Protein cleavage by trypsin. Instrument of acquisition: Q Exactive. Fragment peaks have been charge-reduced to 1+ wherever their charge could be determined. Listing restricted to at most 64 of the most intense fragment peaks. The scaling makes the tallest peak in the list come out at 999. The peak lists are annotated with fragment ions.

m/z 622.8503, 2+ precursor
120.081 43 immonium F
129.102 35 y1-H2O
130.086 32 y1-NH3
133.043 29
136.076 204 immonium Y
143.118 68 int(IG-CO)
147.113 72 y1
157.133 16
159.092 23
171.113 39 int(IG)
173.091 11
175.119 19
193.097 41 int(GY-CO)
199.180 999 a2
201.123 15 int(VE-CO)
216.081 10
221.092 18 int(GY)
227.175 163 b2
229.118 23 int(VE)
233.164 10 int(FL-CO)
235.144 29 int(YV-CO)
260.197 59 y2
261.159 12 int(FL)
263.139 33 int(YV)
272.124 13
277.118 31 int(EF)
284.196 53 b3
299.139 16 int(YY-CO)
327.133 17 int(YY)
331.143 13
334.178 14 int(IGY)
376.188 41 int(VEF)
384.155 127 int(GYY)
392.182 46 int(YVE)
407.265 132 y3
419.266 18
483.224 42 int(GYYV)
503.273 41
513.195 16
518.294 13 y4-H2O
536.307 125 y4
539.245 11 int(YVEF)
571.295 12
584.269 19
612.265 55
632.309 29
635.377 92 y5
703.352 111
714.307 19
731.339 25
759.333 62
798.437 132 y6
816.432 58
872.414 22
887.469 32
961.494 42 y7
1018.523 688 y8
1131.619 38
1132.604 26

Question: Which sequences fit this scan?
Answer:
  LIGYYVEFLK (high, 99%)

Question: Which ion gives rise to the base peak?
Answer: That's a2 at m/z 199.180, in other words the first 2 residues (LI), charge 1+, minus CO.

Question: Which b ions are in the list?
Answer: b2 and b3.

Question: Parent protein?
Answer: Titin isoform X1 (ttn.2, A0AC58GHF7), residues 17918 to 17927.

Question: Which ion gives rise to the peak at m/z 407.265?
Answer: At m/z 407.265: y3, corresponding to the last 3 residues (FLK), charge 1+.